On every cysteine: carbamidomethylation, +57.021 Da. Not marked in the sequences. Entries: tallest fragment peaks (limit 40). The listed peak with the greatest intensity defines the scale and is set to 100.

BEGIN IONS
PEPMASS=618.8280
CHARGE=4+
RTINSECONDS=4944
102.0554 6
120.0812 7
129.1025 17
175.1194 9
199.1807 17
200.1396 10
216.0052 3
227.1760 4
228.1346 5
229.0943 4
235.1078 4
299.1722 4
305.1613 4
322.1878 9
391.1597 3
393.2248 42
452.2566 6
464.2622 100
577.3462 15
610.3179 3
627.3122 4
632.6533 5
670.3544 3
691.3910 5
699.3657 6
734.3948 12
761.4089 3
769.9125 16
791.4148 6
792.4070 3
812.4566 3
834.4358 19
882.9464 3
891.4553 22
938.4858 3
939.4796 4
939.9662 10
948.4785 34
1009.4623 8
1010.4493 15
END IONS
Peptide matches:
- AKLQEEIQLREEAENNLAAFR (prob. 0.99)
Modifications: none | Theoretical neutral mass: 2471.2769 Da | Precursor error: +2.4 ppm | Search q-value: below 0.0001 | Measured neutral mass: 2471.283 Da
Fragment ions: {"102.0554": "imm. E", "120.0812": "imm. F", "175.1194": "y1", "200.1396": "b2", "228.1346": "internal-NL", "229.0943": "internal-NN", "299.1722": "internal-NLA", "305.1613": "y2-NH3", "322.1878": "y2", "393.2248": "y3", "464.2622": "y4", "577.3462": "y5", "632.6533": "b16+++", "670.3544": "b17+++", "691.3910": "y6", "699.3657": "b6", "734.3948": "b12++", "769.9125": "b13++", "812.4566": "b7", "834.4358": "b14++", "882.9464": "b15-NH3++", "891.4553": "b15++", "939.4796": "b16-H2O++", "939.9662": "b16-NH3++", "948.4785": "b16++"}

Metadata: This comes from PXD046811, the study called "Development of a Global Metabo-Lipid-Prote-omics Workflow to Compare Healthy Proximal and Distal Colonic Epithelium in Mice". organism=Mus musculus. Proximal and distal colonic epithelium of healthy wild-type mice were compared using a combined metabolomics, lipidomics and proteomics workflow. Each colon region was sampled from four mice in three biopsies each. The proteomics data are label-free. Sample details: genotype: wild type; health: healthy. Cleaved with trypsin. Note that the data were acquired on Q Exactive HF-X with HCD fragmentation.